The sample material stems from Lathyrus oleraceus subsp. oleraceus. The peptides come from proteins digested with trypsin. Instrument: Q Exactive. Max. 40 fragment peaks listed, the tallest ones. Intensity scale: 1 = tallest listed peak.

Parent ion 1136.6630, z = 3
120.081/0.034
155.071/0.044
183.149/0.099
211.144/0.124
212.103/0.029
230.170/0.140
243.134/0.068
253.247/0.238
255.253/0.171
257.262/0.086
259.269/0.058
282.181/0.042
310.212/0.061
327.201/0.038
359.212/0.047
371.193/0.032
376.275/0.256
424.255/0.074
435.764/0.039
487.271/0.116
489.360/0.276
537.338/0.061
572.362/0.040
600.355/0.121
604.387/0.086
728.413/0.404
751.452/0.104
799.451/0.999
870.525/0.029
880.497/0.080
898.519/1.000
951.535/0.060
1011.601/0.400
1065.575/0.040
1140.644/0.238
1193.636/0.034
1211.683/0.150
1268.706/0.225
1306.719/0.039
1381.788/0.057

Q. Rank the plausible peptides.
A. (tmt)-EQIQAVIEAGLIAPLVNLLQNAEFDIK(tmt) (prob. 99%)

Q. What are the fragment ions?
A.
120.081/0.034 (imm F)
155.071/0.044 (unknown)
183.149/0.099 (PL-CO internal)
211.144/0.124 (PL internal)
212.103/0.029 (unknown)
230.170/0.140 (cleaved tag)
243.134/0.068 (IE internal)
253.247/0.238 (unknown)
255.253/0.171 (unknown)
257.262/0.086 (unknown)
259.269/0.058 (unknown)
282.181/0.042 (IAP internal)
310.212/0.061 (PLV internal)
327.201/0.038 (LVN internal)
359.212/0.047 (b1)
371.193/0.032 (IEAG internal)
376.275/0.256 (y1)
424.255/0.074 (PLVN internal)
435.764/0.039 (unknown)
487.271/0.116 (b2)
489.360/0.276 (y2)
537.338/0.061 (PLVNL internal)
572.362/0.040 (a3)
600.355/0.121 (b3)
604.387/0.086 (y3)
728.413/0.404 (b4)
751.452/0.104 (y4)
799.451/0.999 (b5)
870.525/0.029 (a6)
880.497/0.080 (y5)
898.519/1.000 (b6)
951.535/0.060 (y6)
1011.601/0.400 (b7)
1065.575/0.040 (y7)
1140.644/0.238 (b8)
1193.636/0.034 (y8)
1211.683/0.150 (b9)
1268.706/0.225 (b10)
1306.719/0.039 (y9)
1381.788/0.057 (b11)

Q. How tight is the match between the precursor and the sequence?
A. m/z (calc) = 1136.6567; error = +5.6 ppm.

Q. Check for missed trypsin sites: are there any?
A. Count: 0.

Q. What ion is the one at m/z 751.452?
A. That peak, m/z 751.452, is y4: the last 4 residues (FDIK), charge 1+.